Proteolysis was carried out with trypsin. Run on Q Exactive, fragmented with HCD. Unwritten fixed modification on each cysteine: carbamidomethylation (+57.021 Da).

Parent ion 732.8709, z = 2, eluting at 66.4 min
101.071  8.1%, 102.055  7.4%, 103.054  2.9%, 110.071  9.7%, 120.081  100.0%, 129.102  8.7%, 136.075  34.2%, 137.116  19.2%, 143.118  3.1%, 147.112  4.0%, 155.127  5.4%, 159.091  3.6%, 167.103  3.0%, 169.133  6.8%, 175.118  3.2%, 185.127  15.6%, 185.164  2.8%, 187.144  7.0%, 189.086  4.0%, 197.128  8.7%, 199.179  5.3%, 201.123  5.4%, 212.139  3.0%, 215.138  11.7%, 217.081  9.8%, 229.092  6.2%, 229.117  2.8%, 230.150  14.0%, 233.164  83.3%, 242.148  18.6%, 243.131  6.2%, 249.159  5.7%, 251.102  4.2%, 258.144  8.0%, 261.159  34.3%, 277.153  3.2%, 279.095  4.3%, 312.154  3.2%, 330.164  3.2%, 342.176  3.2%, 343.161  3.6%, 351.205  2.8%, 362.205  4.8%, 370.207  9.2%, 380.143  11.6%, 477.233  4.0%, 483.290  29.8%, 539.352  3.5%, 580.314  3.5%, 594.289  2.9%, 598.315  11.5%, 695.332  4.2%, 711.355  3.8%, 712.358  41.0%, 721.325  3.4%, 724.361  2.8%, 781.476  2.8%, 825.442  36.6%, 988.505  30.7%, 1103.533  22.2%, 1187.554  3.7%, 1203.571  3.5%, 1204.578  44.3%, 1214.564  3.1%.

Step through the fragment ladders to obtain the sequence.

Charge 2+ and m/z 732.8709 put the neutral mass of the precursor at 1463.727 Da.

We read the y series from the C-terminus, starting from water plus a proton (19.018):
y1 185.127: +166.109 = R(+10.01)
y2 242.148: +57.021 = G
y3 370.207: +128.059 = Q
y4 483.290: +113.083 = L/I
y5 598.315: +115.025 = D
y6 712.358: +114.043 = N
y7 825.442: +113.084 = L/I
y8 988.505: +163.063 = Y
y9 1103.533: +115.028 = D
y10 1204.578: +101.045 = T
What remains between the final y ion and the whole peptide (MH+)? 260.16 = a mass that would fit F + L/I

b ladder from the N-terminus, baseline proton = 1.007:
b2 261.159: +260.152 = a mass that would fit F + L/I
b3 362.205: +101.046 = T
b4 477.233: +115.028 = D

Together the steps give <gap 260.152>TDYLNDLQGR(+10.01), with each open stretch written as its mass. Mass does not tell L from I, so L stands for either.

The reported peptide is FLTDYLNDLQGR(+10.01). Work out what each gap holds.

Gap 260.152 -> FL (260.152)
Its calculated mass is 1463.728 Da, and the precursor gives 1463.727.

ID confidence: 99%
Marked peaks: 185.127 y1; 242.148 y2; 370.207 y3; 483.290 y4; 598.315 y5; 712.358 y6; 825.442 y7; 988.505 y8; 1103.533 y9; 1204.578 y10; 261.159 b2; 362.205 b3; 477.233 b4; 695.332 y6-NH3; 1187.554 y10-NH3; 233.164 a2; 724.361 precursor-NH3++; 187.144 internal LT-CO; 189.086 internal TD-CO; 197.128 internal LT-H2O; 201.123 internal DL-CO; 215.138 internal LT; 217.081 internal TD; 229.117 internal DL; 249.159 internal YL-CO; 251.102 internal DY-CO; 277.153 internal YL; 279.095 internal DY; 312.154 internal LTD-H2O; 330.164 internal LTD; 343.161 internal LND; 380.143 internal TDY; 101.071 imm(Q); 120.081 imm(F); 136.075 imm(Y)